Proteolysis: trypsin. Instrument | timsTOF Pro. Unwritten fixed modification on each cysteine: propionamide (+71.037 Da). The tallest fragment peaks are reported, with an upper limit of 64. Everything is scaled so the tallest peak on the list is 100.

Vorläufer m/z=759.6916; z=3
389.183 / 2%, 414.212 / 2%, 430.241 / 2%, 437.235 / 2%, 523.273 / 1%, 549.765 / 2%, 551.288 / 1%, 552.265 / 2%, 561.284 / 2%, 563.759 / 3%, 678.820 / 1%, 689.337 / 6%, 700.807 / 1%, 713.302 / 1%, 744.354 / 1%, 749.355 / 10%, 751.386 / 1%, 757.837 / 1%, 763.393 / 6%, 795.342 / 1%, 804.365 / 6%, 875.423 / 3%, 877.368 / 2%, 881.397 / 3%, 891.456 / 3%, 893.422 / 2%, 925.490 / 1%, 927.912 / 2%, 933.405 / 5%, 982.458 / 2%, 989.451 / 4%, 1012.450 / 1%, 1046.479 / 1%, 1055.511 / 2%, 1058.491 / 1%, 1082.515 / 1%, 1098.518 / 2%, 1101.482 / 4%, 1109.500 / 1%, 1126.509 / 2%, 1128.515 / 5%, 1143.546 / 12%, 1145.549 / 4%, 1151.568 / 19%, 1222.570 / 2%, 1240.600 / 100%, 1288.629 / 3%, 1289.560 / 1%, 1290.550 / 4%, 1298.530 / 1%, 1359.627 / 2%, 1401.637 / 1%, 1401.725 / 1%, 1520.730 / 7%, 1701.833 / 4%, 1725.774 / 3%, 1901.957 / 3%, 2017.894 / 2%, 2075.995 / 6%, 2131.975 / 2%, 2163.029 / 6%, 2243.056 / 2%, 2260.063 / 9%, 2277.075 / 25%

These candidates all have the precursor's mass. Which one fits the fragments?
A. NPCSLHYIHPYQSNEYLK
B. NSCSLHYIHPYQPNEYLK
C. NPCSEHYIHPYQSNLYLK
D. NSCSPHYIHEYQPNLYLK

(B)

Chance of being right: 0.99
Labelled peaks:
763.39	y6
891.46	y7
1151.57	y9
1288.63	y10
1401.73	y11
1701.83	y13
1901.96	y15
2076.00	y16
2163.03	y17
713.30	b6
989.45	b8
1126.51	b9
563.76	b9^2
757.84	b12^2
1725.77	b14
927.91	b15^2
2017.89	b16
1098.52	a9
2277.08	p
389.18	internal-PYQ
414.21	internal-LHY
Likely interfering peptide: YDPPLEDGAMPSAR/2 at m/z 759.86, with y4 430.24, y5 561.28, y7 689.34, y8 804.37, y9 933.41, y11 1143.55, y12 1240.60